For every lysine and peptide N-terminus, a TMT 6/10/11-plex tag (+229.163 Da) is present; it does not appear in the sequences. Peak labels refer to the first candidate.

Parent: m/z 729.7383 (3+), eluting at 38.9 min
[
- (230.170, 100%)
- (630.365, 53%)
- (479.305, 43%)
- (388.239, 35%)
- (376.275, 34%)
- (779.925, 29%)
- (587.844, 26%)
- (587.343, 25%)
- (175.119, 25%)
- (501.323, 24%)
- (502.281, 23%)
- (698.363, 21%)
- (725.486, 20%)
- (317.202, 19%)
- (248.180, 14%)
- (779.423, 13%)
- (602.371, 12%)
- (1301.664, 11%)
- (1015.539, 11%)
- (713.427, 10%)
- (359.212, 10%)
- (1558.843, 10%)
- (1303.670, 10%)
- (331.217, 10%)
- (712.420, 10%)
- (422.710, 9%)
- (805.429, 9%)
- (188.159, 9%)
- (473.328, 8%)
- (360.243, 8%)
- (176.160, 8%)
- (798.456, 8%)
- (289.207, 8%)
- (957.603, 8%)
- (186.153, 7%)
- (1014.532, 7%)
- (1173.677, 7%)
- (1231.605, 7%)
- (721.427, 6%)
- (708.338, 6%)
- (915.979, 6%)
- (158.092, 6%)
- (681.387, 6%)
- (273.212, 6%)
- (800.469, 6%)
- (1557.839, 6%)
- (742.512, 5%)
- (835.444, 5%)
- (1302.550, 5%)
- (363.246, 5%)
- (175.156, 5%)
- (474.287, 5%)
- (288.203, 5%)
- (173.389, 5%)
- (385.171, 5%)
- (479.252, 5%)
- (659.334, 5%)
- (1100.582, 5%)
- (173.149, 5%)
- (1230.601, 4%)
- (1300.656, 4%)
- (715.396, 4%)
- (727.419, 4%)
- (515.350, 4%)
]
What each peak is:
  230.170 intact tag
  630.365 b(4)+
  479.305 y(6)++
  388.239 b(2)+
  376.275 y(1)+
  587.844 y(8)++ iso1
  587.343 y(8)++
  501.323 b(3)+
  725.486 y(4)-NH3+
  317.202 b(1)+
  779.423 y(12)++
  602.371 a(4)+
  1558.843 y(12)+ iso1
  473.328 a(3)+
  360.243 a(2)+
  798.456 b(6)+
  289.207 a(1)+
  957.603 y(6)+
  1014.532 b(8)+
  1173.677 y(8)+
  1231.605 b(10)+ iso1
  1557.839 y(12)+
  742.512 y(4)+
  363.246 y(4)-NH3++
  385.171 internal PATD
  1230.601 b(10)+
  727.419 b(5)+
  515.350 y(2)-NH3+
Putative peptide: SAIEPATDTDSQPIRK
Assignment confidence: near certain, 99%
Alternative assignments: none
Chemical formula: C88[13C]8H161N23[15N]2O32 | Explained intensity: 61% | Neutral mass: 2186.193 Da

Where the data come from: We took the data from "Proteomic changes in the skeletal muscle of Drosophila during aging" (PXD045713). Organism(s): Drosophila melanogaster. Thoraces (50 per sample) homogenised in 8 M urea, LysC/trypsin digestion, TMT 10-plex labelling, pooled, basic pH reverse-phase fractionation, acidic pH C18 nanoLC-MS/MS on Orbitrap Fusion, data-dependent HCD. Experimental condition: run type: fraction series; strain: w1118; material: thorax (skeletal muscle), male; mixed conditions: age 1 week and 8 weeks; fraction: 10. Proteins were subjected to digestion with trypsin. Data were collected with HCD fragmentation on Orbitrap Fusion.